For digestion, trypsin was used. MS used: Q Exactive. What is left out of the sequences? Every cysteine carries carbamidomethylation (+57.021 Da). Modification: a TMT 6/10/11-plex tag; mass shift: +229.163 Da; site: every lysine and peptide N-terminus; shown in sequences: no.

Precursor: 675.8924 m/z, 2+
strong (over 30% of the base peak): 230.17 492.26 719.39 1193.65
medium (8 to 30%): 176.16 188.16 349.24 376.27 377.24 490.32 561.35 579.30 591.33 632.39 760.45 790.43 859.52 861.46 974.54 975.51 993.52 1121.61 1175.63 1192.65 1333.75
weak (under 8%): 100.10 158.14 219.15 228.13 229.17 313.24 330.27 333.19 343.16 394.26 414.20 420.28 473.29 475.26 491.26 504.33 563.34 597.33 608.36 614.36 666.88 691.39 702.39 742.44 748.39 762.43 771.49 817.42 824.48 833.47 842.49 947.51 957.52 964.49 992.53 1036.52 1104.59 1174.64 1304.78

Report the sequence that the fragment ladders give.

Charge 2+ and m/z 675.8924 put the neutral mass of the precursor at 1349.770 Da.

y ions: C-terminus first, starting mass water plus a proton (19.018):
y1 376.27: +357.25 = K(+229.16)
y2 490.32: +114.05 = N
y3 561.35: +71.03 = A
y4 632.39: +71.04 = A
y5 760.45: +128.06 = Q
y6 859.52: +99.07 = V
y7 974.54: +115.02 = D
MH+ - last y ion: 376.24 = F with the terminal +229.16

b series, N-terminal residue first, counted from a proton (1.007):
b1 377.24: +376.23 = F with the terminal +229.16
b2 492.26: +115.02 = D
b3 591.33: +99.07 = V
b4 719.39: +128.06 = Q
b5 790.43: +71.04 = A
b6 861.46: +71.03 = A
b7 975.51: +114.05 = N
End of the b ladder to MH+ - H2O: 357.26 = K(+229.16)

The peptide comes out as FDVQAANK, calculated mass 1349.771 Da.

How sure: 99%
Ions assigned:
376.27 → y1
490.32 → y2
561.35 → y3
632.39 → y4
760.45 → y5
859.52 → y6
974.54 → y7
377.24 → b1
492.26 → b2
591.33 → b3
719.39 → b4
790.43 → b5
861.46 → b6
975.51 → b7
473.29 → y2-NH3
842.49 → y6-NH3
349.24 → a1
563.34 → a3
691.39 → a4
762.43 → a5
833.47 → a6
947.51 → a7
666.88 → precursor-H2O++
228.13 → internal-VQ
343.16 → internal-DVQ
414.20 → internal-DVQA
230.17 → whole tag